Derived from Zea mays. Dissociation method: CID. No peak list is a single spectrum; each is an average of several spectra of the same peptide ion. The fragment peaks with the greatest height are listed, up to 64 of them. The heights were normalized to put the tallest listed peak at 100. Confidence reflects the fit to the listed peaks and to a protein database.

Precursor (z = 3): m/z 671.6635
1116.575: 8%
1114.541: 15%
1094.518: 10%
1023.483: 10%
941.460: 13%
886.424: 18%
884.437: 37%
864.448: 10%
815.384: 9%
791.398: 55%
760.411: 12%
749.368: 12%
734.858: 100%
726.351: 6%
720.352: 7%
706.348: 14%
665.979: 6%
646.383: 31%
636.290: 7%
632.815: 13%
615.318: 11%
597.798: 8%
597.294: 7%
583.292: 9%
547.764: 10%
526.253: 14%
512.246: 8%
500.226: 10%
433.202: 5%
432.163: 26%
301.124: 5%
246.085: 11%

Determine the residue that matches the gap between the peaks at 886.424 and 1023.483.
A difference of 137.059 is observed; it matches histidine (H), residue mass 137.059.

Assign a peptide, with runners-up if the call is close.
MNWIGFAVAHHLNSNSSK, firm

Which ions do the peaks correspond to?
  246.085 b2
  301.124 NW internal
  432.163 b3
  512.246 y9++
  547.764 y10++
  597.294 y11++
  597.798 y11++ M+1
  636.290 y6
  665.979 parent-NH3+++
  706.348 y13++
  726.351 y14-NH3++
  734.858 y14++
  749.368 y7
  791.398 y15++
  884.437 y16++
  886.424 y8
  941.460 y17++
  1023.483 y9
  1094.518 y10

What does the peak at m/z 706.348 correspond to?
m/z 706.348 is y13++: the last 13 residues (FAVAHHLNSNSSK), charge 2+.